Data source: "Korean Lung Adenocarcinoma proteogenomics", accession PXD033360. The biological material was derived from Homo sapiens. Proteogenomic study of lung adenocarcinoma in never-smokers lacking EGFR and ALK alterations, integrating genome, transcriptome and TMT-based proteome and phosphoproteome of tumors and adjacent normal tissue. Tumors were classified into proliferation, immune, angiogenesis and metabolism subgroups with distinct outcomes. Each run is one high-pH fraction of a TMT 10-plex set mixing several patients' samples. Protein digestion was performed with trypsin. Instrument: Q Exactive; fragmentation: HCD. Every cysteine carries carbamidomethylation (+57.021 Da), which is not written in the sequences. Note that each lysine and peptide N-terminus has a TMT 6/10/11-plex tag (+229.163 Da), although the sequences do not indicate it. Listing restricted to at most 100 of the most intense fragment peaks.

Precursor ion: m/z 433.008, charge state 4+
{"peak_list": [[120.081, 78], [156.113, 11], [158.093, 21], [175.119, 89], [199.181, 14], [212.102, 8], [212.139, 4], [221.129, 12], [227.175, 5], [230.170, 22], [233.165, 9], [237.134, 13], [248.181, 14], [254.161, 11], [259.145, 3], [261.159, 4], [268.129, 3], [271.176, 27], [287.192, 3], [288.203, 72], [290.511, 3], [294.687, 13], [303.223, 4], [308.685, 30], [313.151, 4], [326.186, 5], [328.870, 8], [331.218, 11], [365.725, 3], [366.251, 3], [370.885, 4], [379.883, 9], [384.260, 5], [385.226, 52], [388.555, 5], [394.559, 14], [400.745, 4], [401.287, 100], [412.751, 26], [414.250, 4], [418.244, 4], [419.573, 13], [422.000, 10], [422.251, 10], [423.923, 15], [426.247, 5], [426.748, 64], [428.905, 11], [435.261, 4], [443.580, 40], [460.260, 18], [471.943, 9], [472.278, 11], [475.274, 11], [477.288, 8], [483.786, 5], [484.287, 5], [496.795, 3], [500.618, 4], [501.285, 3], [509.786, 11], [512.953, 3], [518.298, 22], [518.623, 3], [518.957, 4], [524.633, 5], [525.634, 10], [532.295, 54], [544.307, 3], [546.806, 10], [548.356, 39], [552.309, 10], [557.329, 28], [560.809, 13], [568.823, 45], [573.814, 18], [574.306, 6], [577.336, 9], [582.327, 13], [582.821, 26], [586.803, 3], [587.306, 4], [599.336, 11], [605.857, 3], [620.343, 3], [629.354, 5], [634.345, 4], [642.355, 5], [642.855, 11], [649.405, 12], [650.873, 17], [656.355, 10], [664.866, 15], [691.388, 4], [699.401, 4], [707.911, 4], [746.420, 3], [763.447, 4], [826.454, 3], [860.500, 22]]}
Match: TERPRPNTFIIR (confident)
Molecular formula: C74[13C]4H130N23[15N]O20
Monoisotopic mass: 1727.9998 Da
Explained intensity: 64%
Cleavages seen: 10 of 11
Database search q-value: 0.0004
Organism: Homo sapiens
Observed mass: 1728.003 Da
Ions assigned:
ion	m/z
y_1	175.119
y_2	288.203
y_3	401.287
y_4	548.356
y_5	649.405
y_6	763.447
y_7	860.500
y_9(2+)	557.329
y_10(3+)	423.923
b_1	331.218
b_2	460.260
b_3(2+)	308.685
b_5(2+)	435.261
b_5(3+)	290.511
b_6(2+)	483.786
b_8(3+)	394.559
b_9(2+)	664.866
b_9(3+)	443.580
y_1-17	158.093
y_2-17	271.176
y_3-17	384.260
y_6-17	746.420
y_11-17(2+)	691.388
b_3-17	599.336
b_5-17(2+)	426.748
b_6-17(2+)	475.274
b_7-17(2+)	532.295
b_8-18(2+)	582.327
b_8-17(2+)	582.821
b_9-17(2+)	656.355
a_1	303.223
int. II-28	199.181
int. PN	212.102
int. II	227.175
int. FI-28	233.165
int. RP	254.161
int. FI	261.159
int. PNT	313.151
Imm-F	120.081
cleaved tag	230.170
b_6(2+)+i	484.287